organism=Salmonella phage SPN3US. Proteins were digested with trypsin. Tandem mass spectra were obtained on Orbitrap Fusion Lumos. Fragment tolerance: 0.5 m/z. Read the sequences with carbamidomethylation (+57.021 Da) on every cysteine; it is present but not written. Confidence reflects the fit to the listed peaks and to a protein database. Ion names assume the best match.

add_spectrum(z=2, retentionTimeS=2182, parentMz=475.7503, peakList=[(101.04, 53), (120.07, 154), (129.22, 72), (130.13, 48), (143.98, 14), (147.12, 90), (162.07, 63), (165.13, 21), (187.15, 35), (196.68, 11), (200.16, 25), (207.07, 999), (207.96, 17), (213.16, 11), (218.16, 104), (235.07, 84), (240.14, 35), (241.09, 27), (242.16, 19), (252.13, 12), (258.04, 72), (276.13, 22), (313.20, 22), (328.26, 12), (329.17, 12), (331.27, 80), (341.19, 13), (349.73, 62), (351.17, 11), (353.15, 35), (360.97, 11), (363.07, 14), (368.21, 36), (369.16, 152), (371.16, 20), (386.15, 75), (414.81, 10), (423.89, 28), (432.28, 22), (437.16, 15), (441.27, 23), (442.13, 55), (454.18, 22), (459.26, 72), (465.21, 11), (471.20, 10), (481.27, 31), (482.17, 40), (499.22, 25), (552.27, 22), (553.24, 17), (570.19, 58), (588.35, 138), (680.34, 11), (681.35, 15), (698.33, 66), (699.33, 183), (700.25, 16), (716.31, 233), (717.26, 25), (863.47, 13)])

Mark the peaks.
120.07 (F immonium), 147.12 (y1), 200.16 (y2-H2O), 207.07 (a2), 218.16 (y2), 235.07 (b2), 313.20 (y3-H2O), 331.27 (y3), 432.28 (y7++), 441.27 (y4-H2O), 459.26 (y4), 588.35 (y5), 698.33 (y6-H2O), 699.33 (y6-NH3), 700.25 (y6-NH3 isotope), 716.31 (y6 or b6-NH3)

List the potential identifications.
- SFQEQLAK [confident]

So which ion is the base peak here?
The peak at m/z 207.07 comes from a2, that is, the first 2 residues (SF), charge 1+, minus CO.